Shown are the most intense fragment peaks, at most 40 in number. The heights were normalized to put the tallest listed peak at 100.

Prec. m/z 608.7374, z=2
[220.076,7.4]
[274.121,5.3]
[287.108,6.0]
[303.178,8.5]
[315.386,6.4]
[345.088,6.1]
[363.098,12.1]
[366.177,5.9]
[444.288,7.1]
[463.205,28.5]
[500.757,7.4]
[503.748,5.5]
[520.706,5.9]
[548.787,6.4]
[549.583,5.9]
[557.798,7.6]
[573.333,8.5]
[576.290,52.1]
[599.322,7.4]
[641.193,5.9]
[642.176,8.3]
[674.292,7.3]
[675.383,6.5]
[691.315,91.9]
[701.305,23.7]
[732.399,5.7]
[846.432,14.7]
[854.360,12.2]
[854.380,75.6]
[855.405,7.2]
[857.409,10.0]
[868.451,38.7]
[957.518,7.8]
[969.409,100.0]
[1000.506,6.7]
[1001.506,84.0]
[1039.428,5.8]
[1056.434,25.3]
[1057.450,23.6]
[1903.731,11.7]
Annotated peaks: 220.076 -> a2+, 274.121 -> int. LC[Carbamidomethyl], 303.178 -> y2+, 345.088 -> b3-H2O+, 363.098 -> b3+, 463.205 -> y3+, 576.290 -> y4+, 641.193 -> b5+, 674.292 -> y5-NH3+, 691.315 -> y5+, 854.380 -> y6+, 969.409 -> y7+, 1039.428 -> y8-NH3+, 1056.434 -> y8+
Assignment: C[Carbamidomethyl]SDYDLC[Carbamidomethyl]QR
Confidence: confident
Matched intensity: 56%; Source protein: Adenylate kinase 9 (Ak9, G3UYQ4); Position in protein: 150-158; Taxon: Mus musculus; Observed mass: 1215.460 Da

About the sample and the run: This one is from Mus musculus. Recorded for this sample: material: sperm; genotype: wild type; extract: urea lysate, trypsin digest. Enzyme used for proteolysis: trypsin. Spectra from timsTOF Pro.